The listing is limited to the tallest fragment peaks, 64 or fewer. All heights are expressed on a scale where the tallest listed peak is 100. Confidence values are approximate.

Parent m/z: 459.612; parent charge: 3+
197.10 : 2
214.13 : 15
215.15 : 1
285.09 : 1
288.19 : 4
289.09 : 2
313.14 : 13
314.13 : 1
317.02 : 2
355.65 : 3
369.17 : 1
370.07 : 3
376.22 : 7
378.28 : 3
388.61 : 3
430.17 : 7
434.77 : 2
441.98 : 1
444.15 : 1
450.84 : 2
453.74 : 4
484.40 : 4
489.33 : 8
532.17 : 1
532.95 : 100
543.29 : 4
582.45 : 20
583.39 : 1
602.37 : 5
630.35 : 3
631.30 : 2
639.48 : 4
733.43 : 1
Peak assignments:
* 376.22 = y1 +K(tmt)
* 378.28 = y6^2
* 484.40 = y8^2 +VI
* 532.95 = y9^2 +P
* 355.65 = y9^3
* 582.45 = y10^2 +V
* 639.48 = y11^2 +N
* 214.13 = b2 +VN
* 313.14 = b3 +V
* 453.74 = parent-H2O^3
Peptide call: VNVPVIGGHAGK(tmt) (0.99)
Mods: a TMT 6/10/11-plex tag on K12 | Theoretical neutral mass: 1375.8139 Da | Protein's organism: Homo sapiens | Measured neutral mass: 1375.814 Da

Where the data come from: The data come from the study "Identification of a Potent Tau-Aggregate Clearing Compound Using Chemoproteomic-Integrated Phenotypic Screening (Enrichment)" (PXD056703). Species of origin: Homo sapiens. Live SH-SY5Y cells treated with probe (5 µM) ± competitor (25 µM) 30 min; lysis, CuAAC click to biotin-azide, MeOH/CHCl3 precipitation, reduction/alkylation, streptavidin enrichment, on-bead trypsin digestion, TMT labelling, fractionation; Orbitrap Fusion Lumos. Experimental condition: strain: SH-SY5Y; material: cell lysate; extract: streptavidin enrichment of probe-labelled proteins. Cleavage enzyme: trypsin. Fragmentation: CID; instrument: Orbitrap Fusion Lumos. Fragment tolerance: 0.5 m/z.